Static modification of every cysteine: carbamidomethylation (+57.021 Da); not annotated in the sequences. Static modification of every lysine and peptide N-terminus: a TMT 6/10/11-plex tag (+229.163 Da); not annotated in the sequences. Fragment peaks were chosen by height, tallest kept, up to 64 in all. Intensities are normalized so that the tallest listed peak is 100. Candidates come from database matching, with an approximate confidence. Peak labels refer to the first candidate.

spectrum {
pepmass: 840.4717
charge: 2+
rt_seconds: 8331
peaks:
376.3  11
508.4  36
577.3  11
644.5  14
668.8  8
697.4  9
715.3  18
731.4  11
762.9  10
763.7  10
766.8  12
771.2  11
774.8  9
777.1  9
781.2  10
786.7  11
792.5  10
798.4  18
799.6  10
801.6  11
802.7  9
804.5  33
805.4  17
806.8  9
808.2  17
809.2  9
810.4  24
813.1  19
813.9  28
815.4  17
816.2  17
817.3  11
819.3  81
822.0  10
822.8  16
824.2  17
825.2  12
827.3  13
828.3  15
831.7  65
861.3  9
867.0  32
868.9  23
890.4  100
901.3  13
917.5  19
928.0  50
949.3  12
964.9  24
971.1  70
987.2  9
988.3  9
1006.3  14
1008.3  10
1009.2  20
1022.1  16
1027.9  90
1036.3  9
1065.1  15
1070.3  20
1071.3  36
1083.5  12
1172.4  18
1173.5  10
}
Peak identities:
376.3: y1 +K
644.5: y4 +PNG
731.4: y5 +S
917.5: y6 +W
577.3: b3 +YAL
831.7: precursor-H2O^2+
Candidates:
1) YALWWSPNGK | 90%
Mods: only the fixed ones; Chemical formula: C76[13C]8H120N16[15N]2O18; Precursor mass error: +3.1 ppm; From protein: Prolyl endopeptidase FAP (FAP, Q12884); Species: Homo sapiens; Precursor neutral mass: 1678.929 Da

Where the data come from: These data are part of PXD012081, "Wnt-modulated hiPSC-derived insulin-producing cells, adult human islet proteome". In terms of species, the sample is from Homo sapiens. Sample details: run type: fraction series; material: hiPSC-derived pancreatic endocrine cells and adult pancreatic islets (mixed in TMT pool); extract: basic pH reversed-phase peptide fraction. Digestion of the proteins employed trypsin. Acquisition details: instrument Orbitrap Fusion, fragmentation CID. Expect fragment mass errors of up to 0.5 m/z.